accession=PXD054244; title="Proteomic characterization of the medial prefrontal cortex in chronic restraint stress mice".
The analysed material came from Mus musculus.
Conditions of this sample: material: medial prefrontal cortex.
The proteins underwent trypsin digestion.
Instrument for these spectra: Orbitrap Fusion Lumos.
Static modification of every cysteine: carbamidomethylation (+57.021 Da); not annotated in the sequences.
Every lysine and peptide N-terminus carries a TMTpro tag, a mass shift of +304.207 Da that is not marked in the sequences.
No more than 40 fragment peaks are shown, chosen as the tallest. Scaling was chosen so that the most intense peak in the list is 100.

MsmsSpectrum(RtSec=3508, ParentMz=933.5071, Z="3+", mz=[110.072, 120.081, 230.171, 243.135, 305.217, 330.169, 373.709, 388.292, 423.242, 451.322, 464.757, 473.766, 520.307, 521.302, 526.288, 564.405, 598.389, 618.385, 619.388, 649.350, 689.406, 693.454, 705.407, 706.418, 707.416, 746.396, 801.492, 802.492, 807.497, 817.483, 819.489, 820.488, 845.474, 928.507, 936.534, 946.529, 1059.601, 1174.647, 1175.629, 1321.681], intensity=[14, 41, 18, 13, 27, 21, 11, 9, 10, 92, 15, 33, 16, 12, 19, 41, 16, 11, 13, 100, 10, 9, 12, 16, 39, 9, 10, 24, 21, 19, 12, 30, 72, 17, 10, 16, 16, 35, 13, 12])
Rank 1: SQEPVTLDFLDAELENEIK
Est. probability: 0.99
Error: +4.0 ppm
Matched intensity: 65%
Taxon: Mus musculus
Neutral mass: 2797.499 Da
Order not shown by the fragments: S1-Q2, L10-L14
Assignments: 120.081 F immonium; 243.135 int EL; 305.217 whole tag; 330.169 int TLD; 451.322 y1; 520.307 b2; 526.288 int PVTLD; 564.405 y2; 649.350 b3; 693.454 y3; 746.396 b4; 807.497 y4; 817.483 a5; 845.474 b5; 928.507 b6-H2O; 936.534 y5; 946.529 b6; 1059.601 b7; 1174.647 b8; 1321.681 b9